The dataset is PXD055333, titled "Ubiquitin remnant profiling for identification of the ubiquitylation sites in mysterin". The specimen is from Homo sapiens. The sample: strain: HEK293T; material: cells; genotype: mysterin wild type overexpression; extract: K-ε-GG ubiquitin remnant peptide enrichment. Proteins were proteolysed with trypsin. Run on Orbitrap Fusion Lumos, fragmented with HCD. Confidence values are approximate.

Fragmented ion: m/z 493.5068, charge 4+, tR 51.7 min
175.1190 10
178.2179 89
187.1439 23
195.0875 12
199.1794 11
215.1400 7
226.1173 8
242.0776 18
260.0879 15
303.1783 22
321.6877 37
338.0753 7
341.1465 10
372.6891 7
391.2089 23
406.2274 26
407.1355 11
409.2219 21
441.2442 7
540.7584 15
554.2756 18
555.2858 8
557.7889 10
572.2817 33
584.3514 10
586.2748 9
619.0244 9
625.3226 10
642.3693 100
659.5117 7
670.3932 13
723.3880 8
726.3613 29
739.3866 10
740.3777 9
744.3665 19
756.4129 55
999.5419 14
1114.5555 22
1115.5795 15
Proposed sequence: HGLTYATIDGSVNPK(gg)QR [99%]
Modifications: a diglycine remnant of ubiquitin on K15
Calculated monoisotopic mass: 1969.9970 Da
Explained intensity: 65%
Taxon: Homo sapiens
Neutral mass: 1969.998 Da
Annotated peaks:
y1	175.1190
y2	303.1783
y4	642.3693
y4++	321.6877
y5	756.4129
y8	999.5419
y9	1114.5555
y9++	557.7889
y14+++	555.2858
b2	195.0875
b4	409.2219
b5	572.2817
b7	744.3665
b7++	372.6891
y5-NH3	739.3866
b4-H2O	391.2089
b5-H2O	554.2756
b7-H2O	726.3613
int. LT-CO	187.1439
int. LT	215.1400
int. DGS-H2O	242.0776
int. DGS	260.0879